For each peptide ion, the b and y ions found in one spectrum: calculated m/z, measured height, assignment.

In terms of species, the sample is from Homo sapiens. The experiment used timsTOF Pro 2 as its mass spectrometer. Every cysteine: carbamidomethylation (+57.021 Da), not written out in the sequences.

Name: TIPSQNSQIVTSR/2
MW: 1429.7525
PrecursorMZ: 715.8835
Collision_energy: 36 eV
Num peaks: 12
215.139 43 b2
363.199 41 y3
462.267 97 y4
575.351 24 y5
641.325 53 b6
703.410 27 y6
790.442 38 y7
904.485 100 y8
1032.543 33 y9
1068.568 39 b10
1119.575 8 y10
1216.628 31 y11

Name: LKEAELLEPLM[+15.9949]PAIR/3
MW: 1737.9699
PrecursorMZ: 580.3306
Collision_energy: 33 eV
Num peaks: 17
286.158 33 b5 2+
358.710 35 y6 2+
359.240 100 y3
371.229 41 b3
407.236 74 y7 2+
456.293 23 y4
471.758 36 y8 2+
512.290 32 b9 2+
571.309 25 b5
603.328 56 y5
684.393 56 b6
716.412 49 y6
797.477 34 b7
813.450 36 y14 2+
813.465 58 y7
926.519 29 b8
942.508 34 y8

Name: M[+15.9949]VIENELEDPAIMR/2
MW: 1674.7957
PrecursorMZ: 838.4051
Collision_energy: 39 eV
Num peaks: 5
360.195 80 b3
489.238 82 b4
587.333 100 y5
702.360 71 y6
1187.573 43 y10

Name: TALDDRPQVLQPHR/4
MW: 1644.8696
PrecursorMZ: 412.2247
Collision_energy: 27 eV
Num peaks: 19
312.178 60 y2
385.196 83 b7 2+
409.231 77 y3
439.254 65 y7 2+
487.780 73 y8 2+
516.230 29 b5
537.289 52 y4
555.301 32 b10 2+
565.831 70 y9 2+
619.330 100 b11 2+
623.344 93 y10 2+
650.373 69 y5
672.331 41 b6
680.858 76 y11 2+
737.400 40 y12 2+
877.500 38 y7
897.442 44 b8
974.553 52 y8
1109.595 34 b10

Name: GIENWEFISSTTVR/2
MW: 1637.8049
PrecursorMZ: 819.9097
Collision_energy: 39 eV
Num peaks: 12
414.198 30 b4
476.283 51 y4
563.315 62 y5
600.278 100 b5
650.347 33 y6
729.320 42 b6
763.431 14 y7
876.389 38 b7
910.499 47 y8
989.473 25 b8
1039.542 38 y9
1225.621 42 y10

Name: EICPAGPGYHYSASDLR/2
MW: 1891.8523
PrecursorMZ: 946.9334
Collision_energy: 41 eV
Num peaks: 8
288.203 100 y2
403.165 76 b3
628.276 83 b6
648.331 10 y6
782.350 73 b8
945.413 59 b9
948.453 36 y8
1393.650 31 y13